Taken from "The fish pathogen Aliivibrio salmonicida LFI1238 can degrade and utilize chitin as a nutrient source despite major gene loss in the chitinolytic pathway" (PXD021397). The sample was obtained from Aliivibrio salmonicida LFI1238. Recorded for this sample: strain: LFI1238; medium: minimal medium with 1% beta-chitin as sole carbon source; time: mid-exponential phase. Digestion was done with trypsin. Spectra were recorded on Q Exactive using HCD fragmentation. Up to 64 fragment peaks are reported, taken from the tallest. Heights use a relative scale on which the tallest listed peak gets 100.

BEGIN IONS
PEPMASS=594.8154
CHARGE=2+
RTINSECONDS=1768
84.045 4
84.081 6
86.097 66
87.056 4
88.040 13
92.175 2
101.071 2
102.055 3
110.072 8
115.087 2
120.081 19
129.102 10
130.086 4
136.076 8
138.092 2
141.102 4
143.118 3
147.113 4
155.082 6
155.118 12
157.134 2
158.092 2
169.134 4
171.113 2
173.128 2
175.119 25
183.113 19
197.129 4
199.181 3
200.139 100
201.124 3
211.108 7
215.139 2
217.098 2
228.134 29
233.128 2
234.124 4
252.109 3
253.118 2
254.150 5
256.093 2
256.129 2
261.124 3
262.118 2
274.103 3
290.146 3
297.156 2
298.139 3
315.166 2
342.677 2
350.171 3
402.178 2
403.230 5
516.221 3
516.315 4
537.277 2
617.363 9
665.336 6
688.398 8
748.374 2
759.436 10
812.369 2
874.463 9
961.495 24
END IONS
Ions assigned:
| m/z | ion |
|---|---|
| 175.119 | y1 +R |
| 290.146 | y2 +D |
| 403.230 | y3 +I |
| 516.315 | y4 +I |
| 617.363 | y5 +T |
| 688.398 | y6 +A |
| 759.436 | y7 +A |
| 874.463 | y8 +D |
| 961.495 | y9 +S |
| 228.134 | b2 +NL |
| 315.166 | b3 +S |
| 158.092 | y1-17 |
| 211.108 | b2-17 |
| 297.156 | b3-18 |
| 298.139 | b3-17 |
| 87.056 | a1 |
| 200.139 | a2 |
| 173.128 | int. LS-28 |
| 183.113 | int. LS-18 |
| 197.129 | int. TI-18 |
| 201.124 | int. LS |
| 215.139 | int. TI |
| 256.093 | int. SDA-18 |
| 274.103 | int. SDA |
| 86.097 | immonium L/I |
| 88.040 | immonium D |
Interpretation: NLSDAATIIDR (confidence 99%)
Modifications: none
Elemental formula: C49H85N15O19
Bonds covered: 9 of 10
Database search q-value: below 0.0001
Source protein: PEP-utilising enzyme (VSAL_I1726, B6EN01)
Protein positions: 167-177
Protein's organism: Aliivibrio salmonicida
Residues the ladder does not order: N1-L2